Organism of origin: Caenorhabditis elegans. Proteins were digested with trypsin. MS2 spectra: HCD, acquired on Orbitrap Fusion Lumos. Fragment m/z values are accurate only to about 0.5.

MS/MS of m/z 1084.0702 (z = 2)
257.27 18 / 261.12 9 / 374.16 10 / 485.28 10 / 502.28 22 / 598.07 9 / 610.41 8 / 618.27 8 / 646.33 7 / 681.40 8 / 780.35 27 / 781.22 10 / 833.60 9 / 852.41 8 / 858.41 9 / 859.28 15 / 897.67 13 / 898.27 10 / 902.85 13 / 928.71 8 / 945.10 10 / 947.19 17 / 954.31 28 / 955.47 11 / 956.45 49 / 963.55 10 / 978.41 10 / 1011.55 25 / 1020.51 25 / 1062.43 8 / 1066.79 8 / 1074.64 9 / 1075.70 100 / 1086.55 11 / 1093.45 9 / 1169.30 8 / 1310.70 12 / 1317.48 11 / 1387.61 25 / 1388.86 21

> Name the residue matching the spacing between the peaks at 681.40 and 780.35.
Measured gap 98.95 versus residue mass 99.07: a match to valine (V).

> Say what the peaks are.
261.12 (y2 +NK); 374.16 (y3 +L); 502.28 (y4 +Q); 858.41 (y7 +QLD); 1387.61 (y12); 1020.51 (y18^2); 257.27 (b2 +KK); 610.41 (b5 +HTD); 681.40 (b6 +A); 780.35 (b7 +V); 1093.45 (b10 +AEL); 833.60 (b15^2); 485.28 (y4-17); 646.33 (b12-18^2); 956.45 (y17^2 or y8-17); 781.22 (b7+i)

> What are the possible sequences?
KKHTDAVAELTDQLDQLNK
Probability correct: 99%
Not ruled out: none in contention

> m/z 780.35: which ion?
It is b7 at m/z 780.35: the first 7 residues (KKHTDAV), charge 1+.